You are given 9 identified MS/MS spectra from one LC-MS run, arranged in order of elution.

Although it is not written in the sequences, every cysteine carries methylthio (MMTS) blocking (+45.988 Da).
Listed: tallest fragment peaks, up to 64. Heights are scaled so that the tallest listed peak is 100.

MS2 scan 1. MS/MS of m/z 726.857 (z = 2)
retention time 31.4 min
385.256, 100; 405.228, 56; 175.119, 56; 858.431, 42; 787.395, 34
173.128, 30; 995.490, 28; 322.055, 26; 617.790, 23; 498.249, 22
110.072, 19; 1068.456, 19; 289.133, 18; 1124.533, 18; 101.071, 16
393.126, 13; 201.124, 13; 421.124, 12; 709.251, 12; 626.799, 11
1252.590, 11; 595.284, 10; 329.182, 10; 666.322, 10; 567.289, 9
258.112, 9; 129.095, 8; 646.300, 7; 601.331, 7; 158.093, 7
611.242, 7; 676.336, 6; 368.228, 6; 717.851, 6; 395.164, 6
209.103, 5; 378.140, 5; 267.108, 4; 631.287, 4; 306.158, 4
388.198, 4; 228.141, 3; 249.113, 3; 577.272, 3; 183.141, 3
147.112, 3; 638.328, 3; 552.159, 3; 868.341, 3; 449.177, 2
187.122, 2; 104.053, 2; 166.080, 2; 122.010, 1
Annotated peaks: 101.071 [imm(Q)]; 110.072 [imm(H)]; 158.093 [y1-NH3]; 173.128 [a2]; 175.119 [y1]; 201.124 [b2]; 209.103 [internal-HA]; 267.108 [internal-EH]; 329.182 [b3]; 368.228 [y3-NH3]; 385.256 [y3]; 498.249 [y9++]; 567.289 [a5]; 577.272 [b5-H2O]; 595.284 [b5]; 601.331 [y5]; 617.790 [y11-H2O++]; 626.799 [y11++]; 631.287 [b12-NH3++]; 638.328 [a6]; 666.322 [b6]; 676.336 [y12++]; 717.851 [precursor-H2O++]; 787.395 [y7]; 858.431 [y8]; 995.490 [y9]; 1068.456 [b10]; 1124.533 [y10]; 1252.590 [y11]
Putative peptide: TVQEHAGETDPIR 0.99

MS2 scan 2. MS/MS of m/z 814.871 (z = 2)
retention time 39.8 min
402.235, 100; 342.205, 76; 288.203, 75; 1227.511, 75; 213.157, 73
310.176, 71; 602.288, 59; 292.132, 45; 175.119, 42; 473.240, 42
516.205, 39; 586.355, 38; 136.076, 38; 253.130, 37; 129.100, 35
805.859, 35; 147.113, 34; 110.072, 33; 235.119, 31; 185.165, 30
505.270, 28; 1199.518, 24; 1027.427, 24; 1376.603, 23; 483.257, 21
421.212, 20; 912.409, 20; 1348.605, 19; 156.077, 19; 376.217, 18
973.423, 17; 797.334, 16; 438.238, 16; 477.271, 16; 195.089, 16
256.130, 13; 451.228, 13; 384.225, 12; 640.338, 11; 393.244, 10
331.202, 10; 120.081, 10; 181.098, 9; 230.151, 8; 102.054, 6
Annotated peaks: 102.054 [imm(E)]; 147.113 [y1]; 230.151 [y2-H2O]; 256.130 [internal-PGT]; 384.225 [y4-H2O]; 402.235 [y4]; 516.205 [b4]; 912.409 [b8]; 1027.427 [b9]; 1199.518 [a11]; 1227.511 [b11]
Putative peptide: RDEDAPLDDAEPGTK 0.90

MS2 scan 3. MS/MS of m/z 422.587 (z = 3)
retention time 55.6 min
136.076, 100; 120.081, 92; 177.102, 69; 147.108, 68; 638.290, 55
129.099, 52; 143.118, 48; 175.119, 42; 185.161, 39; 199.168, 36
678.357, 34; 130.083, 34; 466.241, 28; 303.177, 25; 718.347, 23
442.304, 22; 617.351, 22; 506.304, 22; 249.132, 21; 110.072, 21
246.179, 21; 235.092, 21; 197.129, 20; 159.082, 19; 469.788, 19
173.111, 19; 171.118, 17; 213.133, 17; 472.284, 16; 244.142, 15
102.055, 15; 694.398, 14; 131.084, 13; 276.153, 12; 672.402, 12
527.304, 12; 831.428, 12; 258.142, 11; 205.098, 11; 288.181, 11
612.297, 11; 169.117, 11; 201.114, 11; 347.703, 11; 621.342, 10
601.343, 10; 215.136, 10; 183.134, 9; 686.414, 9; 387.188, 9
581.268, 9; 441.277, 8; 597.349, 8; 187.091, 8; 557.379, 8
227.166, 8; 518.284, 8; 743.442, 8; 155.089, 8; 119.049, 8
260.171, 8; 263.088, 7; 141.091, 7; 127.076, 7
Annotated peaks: 246.179 [y2]; 441.277 [y8++]; 442.304 [y4]; 469.788 [y9++]; 527.304 [y10++]
Putative peptide: VLDGPDKVPVVK 0.90

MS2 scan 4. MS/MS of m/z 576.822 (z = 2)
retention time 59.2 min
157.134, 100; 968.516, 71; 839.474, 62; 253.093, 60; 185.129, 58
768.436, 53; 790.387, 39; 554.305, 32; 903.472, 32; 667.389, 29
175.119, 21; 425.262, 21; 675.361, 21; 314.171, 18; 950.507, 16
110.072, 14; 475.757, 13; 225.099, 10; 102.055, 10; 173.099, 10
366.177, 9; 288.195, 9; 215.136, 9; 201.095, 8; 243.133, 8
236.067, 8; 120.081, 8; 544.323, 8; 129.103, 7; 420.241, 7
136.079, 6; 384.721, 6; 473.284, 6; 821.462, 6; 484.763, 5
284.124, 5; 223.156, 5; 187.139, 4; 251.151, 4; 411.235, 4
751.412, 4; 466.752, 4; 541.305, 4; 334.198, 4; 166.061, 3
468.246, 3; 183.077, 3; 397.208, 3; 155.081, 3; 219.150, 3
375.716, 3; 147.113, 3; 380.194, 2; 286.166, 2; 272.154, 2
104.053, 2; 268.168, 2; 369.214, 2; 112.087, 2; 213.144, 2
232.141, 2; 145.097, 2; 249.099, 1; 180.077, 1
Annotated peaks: 102.055 [imm(E)]; 110.072 [imm(H)]; 112.087 [imm(R-NH3)]; 157.134 [a2]; 175.119 [y1]; 185.129 [b2]; 223.156 [internal-HI-CO]; 243.133 [internal-LE]; 251.151 [internal-HI]; 314.171 [b3]; 334.198 [y5++]; 375.716 [y6-H2O++]; 380.194 [internal-IEH]; 384.721 [y6++]; 411.235 [y7-H2O++]; 420.241 [y7++]; 425.262 [y3]; 468.246 [b5-H2O]; 475.757 [y8-H2O++]; 484.763 [y8++]; 541.305 [y9++]; 554.305 [y4]; 667.389 [y5]; 751.412 [y6-NH3]; 768.436 [y6]; 821.462 [y7-H2O]; 839.474 [y7]; 950.507 [y8-H2O]; 968.516 [y8]
Putative peptide: ALEATIEHIR 0.99

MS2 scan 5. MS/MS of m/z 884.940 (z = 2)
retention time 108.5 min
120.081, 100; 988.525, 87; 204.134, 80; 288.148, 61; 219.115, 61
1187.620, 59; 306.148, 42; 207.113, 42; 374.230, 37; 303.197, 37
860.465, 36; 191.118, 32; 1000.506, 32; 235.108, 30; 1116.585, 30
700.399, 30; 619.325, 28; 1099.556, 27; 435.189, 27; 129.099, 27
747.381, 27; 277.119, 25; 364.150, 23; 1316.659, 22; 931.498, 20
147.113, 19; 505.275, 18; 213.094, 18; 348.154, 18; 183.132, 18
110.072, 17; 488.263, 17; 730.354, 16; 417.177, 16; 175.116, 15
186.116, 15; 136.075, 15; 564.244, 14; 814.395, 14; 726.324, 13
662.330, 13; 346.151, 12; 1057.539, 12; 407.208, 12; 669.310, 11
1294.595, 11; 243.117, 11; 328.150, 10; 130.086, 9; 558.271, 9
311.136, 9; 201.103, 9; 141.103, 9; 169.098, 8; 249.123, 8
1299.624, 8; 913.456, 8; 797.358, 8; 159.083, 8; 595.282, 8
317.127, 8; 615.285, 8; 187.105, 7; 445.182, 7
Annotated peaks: 120.081 [imm(F)]; 130.086 [y1-NH3]; 147.113 [y1]; 187.105 [y2-NH3]; 191.118 [a2]; 201.103 [b2-H2O]; 204.134 [y2]; 207.113 [internal-SF-CO]; 219.115 [b2]; 235.108 [internal-SF]; 249.123 [internal-FE-CO]; 277.119 [internal-FE]; 306.148 [b3]; 317.127 [internal-NMA]; 348.154 [internal-FEA]; 364.150 [internal-SFE]; 435.189 [internal-ASFE]; 505.275 [y5]; 564.244 [b5-H2O]; 619.325 [y6]; 730.354 [y7-NH3]; 747.381 [y7]; 860.465 [y8]; 931.498 [y9]; 988.525 [y10]; 1099.556 [y11-NH3]; 1116.585 [y11]; 1187.620 [y12]; 1299.624 [y13-NH3]; 1316.659 [y13]
Putative peptide: FASFEAQGALQNMAVGK 0.99

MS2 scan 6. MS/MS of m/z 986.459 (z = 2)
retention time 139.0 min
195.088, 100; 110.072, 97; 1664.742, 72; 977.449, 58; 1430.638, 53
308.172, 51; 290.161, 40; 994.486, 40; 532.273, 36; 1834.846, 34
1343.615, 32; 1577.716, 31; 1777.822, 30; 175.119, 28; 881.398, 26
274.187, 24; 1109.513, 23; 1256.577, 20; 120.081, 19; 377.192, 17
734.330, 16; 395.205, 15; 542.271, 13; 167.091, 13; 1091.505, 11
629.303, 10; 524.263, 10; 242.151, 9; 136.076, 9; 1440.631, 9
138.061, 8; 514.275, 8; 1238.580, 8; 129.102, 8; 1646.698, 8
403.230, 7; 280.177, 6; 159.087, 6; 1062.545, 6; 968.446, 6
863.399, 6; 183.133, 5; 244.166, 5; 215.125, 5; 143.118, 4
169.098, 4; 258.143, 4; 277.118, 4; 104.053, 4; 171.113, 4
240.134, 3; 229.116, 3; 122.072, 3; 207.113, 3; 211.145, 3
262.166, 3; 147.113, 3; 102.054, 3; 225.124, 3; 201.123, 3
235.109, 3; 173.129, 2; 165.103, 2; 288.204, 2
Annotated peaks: 102.054 [imm(E)]; 110.072 [imm(H)]; 120.081 [imm(F)]; 143.118 [internal-GI-CO]; 167.091 [a2]; 171.113 [internal-GI]; 173.129 [internal-IS-CO]; 175.119 [y1]; 195.088 [b2]; 201.123 [internal-IS]; 207.113 [internal-SF-CO]; 229.116 [internal-DI]; 235.109 [internal-SF]; 240.134 [internal-GIS-H2O]; 258.143 [internal-GIS]; 274.187 [y2]; 280.177 [a3]; 290.161 [b3-H2O]; 308.172 [b3]; 377.192 [b4-H2O]; 395.205 [b4]; 403.230 [y3]; 514.275 [a5]; 524.263 [b5-H2O]; 532.273 [y4]; 542.271 [b5]; 629.303 [b6]; 734.330 [y6]; 863.399 [b8]; 881.398 [y7]; 977.449 [precursor-H2O++]; 994.486 [y8]; 1091.505 [b10]; 1109.513 [y9]; 1238.580 [b11]; 1256.577 [y10]; 1343.615 [y11]; 1430.638 [y12]; 1440.631 [b13]; 1577.716 [y13]; 1664.742 [y14]; 1777.822 [y15]; 1834.846 [y16]
Putative peptide: HGISFSSFDIFSDEEVR 0.99

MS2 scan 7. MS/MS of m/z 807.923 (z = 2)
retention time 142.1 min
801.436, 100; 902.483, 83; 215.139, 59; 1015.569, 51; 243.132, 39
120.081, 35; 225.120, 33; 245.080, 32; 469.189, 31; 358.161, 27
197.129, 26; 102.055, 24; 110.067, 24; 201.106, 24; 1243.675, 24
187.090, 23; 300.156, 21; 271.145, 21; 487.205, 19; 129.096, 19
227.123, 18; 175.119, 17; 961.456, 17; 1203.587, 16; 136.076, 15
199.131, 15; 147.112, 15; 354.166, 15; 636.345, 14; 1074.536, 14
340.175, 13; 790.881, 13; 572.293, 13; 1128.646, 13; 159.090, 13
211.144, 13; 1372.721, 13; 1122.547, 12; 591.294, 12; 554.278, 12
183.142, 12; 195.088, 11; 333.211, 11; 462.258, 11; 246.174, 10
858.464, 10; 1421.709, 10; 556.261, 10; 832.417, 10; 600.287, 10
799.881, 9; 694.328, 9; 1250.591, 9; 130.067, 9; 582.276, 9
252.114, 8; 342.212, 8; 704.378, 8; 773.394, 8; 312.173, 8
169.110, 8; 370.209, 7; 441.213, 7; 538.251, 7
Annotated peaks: 102.055 [a1]; 147.112 [y1]; 211.144 [internal-PL]; 215.139 [a2]; 225.120 [b2-H2O]; 243.132 [b2]; 333.211 [y3]; 354.166 [b3-H2O]; 358.161 [internal-LED]; 462.258 [y4]; 469.189 [b4-H2O]; 487.205 [b4]; 556.261 [internal-PLEES]; 572.293 [a5]; 582.276 [b5-H2O]; 591.294 [y5]; 600.287 [b5]; 704.378 [y6]; 801.436 [y7]; 902.483 [y8]; 1015.569 [y9]; 1128.646 [y10]; 1243.675 [y11]; 1372.721 [y12]
Putative peptide: ELEDLLTPLEESVK 0.90

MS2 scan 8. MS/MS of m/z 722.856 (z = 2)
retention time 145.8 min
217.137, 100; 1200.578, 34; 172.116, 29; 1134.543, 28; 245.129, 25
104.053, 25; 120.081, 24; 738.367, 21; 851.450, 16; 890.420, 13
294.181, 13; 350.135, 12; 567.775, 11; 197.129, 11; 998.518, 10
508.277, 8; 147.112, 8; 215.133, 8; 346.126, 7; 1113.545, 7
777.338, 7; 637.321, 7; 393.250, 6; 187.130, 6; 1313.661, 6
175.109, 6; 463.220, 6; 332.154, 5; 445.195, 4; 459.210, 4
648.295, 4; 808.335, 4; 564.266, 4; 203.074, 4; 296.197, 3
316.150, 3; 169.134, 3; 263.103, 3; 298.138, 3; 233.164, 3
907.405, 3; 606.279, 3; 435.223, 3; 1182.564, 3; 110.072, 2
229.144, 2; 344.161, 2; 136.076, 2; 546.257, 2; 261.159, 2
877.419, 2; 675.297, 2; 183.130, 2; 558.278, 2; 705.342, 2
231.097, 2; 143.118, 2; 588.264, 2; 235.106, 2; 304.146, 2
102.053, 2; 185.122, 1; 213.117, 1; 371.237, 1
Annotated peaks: 104.053 [imm(M)]; 120.081 [imm(F)]; 147.112 [y1]; 217.137 [a2]; 231.097 [internal-TE]; 233.164 [internal-FL-CO]; 235.106 [internal-DF-CO]; 245.129 [b2]; 261.159 [internal-FL]; 263.103 [internal-DF]; 294.181 [y2]; 298.138 [internal-LSD-H2O]; 316.150 [internal-LSD]; 346.126 [internal-TED]; 350.135 [internal-SDF]; 393.250 [y3]; 445.195 [internal-TEDV]; 459.210 [internal-LTED]; 463.220 [internal-LSDF]; 508.277 [y4]; 637.321 [y5]; 738.367 [y6]; 851.450 [y7]; 998.518 [y8]; 1113.545 [y9]; 1182.564 [y10-H2O]; 1200.578 [y10]; 1313.661 [y11]
Putative peptide: MLSDFLTEDVFK 0.99

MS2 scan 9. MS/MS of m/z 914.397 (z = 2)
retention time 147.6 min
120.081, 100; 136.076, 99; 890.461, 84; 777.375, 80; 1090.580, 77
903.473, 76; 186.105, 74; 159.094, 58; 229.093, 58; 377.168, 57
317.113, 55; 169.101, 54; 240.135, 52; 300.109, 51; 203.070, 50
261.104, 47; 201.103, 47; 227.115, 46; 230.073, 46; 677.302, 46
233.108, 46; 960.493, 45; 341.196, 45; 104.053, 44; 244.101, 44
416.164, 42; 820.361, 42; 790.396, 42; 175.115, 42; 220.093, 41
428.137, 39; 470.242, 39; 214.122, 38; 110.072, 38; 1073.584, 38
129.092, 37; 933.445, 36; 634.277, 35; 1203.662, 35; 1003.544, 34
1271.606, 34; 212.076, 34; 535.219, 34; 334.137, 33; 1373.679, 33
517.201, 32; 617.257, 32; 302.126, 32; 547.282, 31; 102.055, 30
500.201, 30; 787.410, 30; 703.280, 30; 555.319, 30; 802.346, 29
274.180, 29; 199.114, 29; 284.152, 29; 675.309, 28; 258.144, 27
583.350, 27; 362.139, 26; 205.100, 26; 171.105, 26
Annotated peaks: 102.055 [imm(E)]; 104.053 [imm(M)]; 120.081 [imm(F)]; 220.093 [y2]; 240.135 [b3-H2O]; 258.144 [b3]; 334.137 [y3]; 362.139 [internal-ETM]; 617.257 [b6-NH3]; 634.277 [b6]; 802.346 [b7-H2O]; 820.361 [b7]; 933.445 [b8]
Putative peptide: VSAFNDWIAETMENNS 0.90

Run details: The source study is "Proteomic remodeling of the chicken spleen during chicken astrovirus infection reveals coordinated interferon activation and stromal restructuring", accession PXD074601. Species: Gallus gallus. Experimental condition: strain: specific-pathogen-free White Leghorn; material: spleen; time: 4 days post-infection. Proteins were subjected to digestion with trypsin. MS/MS acquired on Q Exactive.